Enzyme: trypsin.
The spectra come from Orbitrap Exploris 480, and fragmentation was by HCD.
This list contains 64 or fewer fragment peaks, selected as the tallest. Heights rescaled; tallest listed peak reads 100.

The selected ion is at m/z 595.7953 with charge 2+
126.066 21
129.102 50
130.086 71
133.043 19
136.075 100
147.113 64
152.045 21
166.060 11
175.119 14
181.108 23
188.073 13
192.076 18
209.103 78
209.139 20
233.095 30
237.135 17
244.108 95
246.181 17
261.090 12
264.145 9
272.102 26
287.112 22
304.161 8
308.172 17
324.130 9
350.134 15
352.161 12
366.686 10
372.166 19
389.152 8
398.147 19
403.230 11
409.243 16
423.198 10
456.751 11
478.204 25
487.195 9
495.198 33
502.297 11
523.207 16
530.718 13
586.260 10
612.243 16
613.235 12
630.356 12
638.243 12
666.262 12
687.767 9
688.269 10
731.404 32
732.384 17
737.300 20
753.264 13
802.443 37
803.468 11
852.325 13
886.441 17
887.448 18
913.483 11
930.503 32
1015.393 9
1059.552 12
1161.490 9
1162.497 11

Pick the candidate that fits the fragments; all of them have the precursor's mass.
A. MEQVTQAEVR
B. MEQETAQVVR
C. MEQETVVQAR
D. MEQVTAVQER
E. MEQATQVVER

Result: E, MEQATQVVER. Match counts for b and y ions: 7 for A, 6 for B, 6 for C, 7 for D and 11 for E.

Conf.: very high, 99%
Ion assignments: y1 (175.119), y2 (304.161), y3 (403.230), y4 (502.297), y5 (630.356), y6 (731.404), y7 (802.443), y8 (930.503), y9 (1059.552), b2 (261.090), b3 (389.152), y8-18^2+ (456.751), a2 (233.095)